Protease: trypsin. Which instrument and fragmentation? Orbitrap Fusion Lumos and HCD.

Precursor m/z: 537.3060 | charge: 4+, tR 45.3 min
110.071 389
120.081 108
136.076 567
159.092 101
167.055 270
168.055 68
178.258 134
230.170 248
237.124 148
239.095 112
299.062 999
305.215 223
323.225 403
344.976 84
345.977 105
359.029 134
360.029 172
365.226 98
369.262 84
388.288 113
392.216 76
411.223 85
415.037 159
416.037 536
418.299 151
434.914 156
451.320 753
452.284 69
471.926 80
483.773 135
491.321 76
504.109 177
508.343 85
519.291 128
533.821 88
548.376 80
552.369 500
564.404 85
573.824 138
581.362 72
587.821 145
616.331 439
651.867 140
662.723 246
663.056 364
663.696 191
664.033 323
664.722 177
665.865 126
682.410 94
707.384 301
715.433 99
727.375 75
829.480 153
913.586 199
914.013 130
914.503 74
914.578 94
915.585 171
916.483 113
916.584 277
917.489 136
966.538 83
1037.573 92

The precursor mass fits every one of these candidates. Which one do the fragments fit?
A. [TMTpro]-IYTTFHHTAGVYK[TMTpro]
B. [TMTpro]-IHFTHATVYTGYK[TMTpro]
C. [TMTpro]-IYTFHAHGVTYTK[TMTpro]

[TMTpro]-IYTFHAHGVTYTK[TMTpro], choice C. Tally of matched b and y ions: 4 for A, 2 for B and 16 for C.

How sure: 0.99
Fragment assignments: [(110.07, "Imm-H"), (120.08, "Imm-F"), (136.08, "Imm-Y"), (305.22, "cleaved tag"), (392.22, "b7 3+"), (411.22, "b8 3+"), (418.30, "b1"), (451.32, "y1"), (483.77, "b5 2+"), (519.29, "b6 2+"), (552.37, "y2"), (581.36, "b2"), (587.82, "b7 2+"), (616.33, "b8 2+"), (665.87, "b9 2+"), (682.41, "b3"), (707.38, "b10-H2O 2+"), (715.43, "y3"), (829.48, "b4"), (966.54, "b5"), (1037.57, "b6")]